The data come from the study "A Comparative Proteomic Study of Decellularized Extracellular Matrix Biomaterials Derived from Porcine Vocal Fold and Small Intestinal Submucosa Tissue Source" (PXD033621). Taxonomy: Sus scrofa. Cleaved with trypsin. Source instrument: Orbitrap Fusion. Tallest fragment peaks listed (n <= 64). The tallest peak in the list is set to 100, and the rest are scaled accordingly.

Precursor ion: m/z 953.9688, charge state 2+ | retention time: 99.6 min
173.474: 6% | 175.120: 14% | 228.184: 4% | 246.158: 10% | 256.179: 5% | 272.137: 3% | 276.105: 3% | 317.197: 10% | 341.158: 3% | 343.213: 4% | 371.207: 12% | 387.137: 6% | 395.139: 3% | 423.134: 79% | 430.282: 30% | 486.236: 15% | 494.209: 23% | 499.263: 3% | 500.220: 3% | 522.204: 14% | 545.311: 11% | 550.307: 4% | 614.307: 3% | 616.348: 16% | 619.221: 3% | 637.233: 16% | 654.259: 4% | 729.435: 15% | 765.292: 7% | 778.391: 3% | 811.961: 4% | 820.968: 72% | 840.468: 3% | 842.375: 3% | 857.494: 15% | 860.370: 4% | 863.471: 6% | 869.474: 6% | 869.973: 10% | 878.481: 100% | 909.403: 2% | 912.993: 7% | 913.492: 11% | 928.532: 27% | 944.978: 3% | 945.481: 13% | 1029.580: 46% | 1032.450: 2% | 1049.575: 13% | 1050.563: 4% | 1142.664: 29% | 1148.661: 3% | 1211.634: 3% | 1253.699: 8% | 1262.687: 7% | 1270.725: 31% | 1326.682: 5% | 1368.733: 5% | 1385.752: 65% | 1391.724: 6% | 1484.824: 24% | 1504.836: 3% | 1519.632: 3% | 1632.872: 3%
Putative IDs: {"C(+47.98)DRVDQLTAQLADLAAR": "strong"}
Mods: trioxidation on C1
Monoisotopic mass: 1905.9214 Da
Intensity explained: 85%
Neutral mass: 1905.923 Da
Fragment assignments: y1 = 175.120, int RV-CO = 228.184, y2 = 246.158, int RV = 256.179, int DR = 272.137, y3 = 317.197, int DRV = 371.207, a3 = 395.139, b3 = 423.134, y4 = 430.282, int DRVD = 486.236, a4 = 494.209, b4 = 522.204, y5 = 545.311, y6 = 616.348, b5-H2O = 619.221, b5 = 637.233, y7 = 729.435, b6 = 765.292, y15-H2O++ = 811.961, y15++ = 820.968, y8-NH3 = 840.468, y8 = 857.494, b7-H2O = 860.370, y16-H2O++ = 869.474, y16-NH3++ = 869.973, y16++ = 878.481, y9 = 928.532, precursor-H2O++ = 944.978, y10 = 1029.580, b9-H2O = 1032.450, y11 = 1142.664, y12-NH3 = 1253.699, y12 = 1270.725, y13-NH3 = 1368.733, y13 = 1385.752, y14 = 1484.824